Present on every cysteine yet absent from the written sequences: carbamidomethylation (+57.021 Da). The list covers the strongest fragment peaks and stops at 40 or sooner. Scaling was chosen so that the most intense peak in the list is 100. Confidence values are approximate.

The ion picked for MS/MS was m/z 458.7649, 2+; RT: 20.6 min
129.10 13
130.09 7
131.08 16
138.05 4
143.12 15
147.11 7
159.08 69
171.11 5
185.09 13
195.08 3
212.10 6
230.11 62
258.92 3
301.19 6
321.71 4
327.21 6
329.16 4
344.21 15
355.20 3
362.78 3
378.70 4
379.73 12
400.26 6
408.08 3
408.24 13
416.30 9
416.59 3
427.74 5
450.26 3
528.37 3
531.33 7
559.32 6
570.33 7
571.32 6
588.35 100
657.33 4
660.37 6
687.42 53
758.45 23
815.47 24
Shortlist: {"TGAVGDRLK": "99%"}
Molecular formula: C38H69N13O13
Monoisotopic mass: 915.5138 Da
Intensity explained: 85%
Measured neutral mass: 915.515 Da
Residues the ladder does not order: none
Explained peaks:
mz,ion
588.35,y5
159.08,b2
230.11,b3
687.42,y6
815.47,y8
758.45,y7
131.08,a2
344.21,y6²⁺
143.12,AV-CO internal
408.24,y8²⁺
129.10,y1-H2O
379.73,y7²⁺
416.30,y3
147.11,y1
570.33,y5-H2O
531.33,y4
130.09,y1-NH3
571.32,y5-NH3
212.10,b3-H2O
171.11,AV internal
329.16,GDR internal
657.33,b7

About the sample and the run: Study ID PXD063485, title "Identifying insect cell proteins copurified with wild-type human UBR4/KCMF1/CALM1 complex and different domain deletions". The sample under study is from Trichoplusia ni. Experimental condition: strain: High Five cells; material: purified recombinant human UBR4/KCMF1/CALM1 complex with copurified insect proteins; extract: HisTrap affinity and size-exclusion purification. Proteins were digested with trypsin. The spectra come from Orbitrap Exploris 480, and fragmentation was by HCD.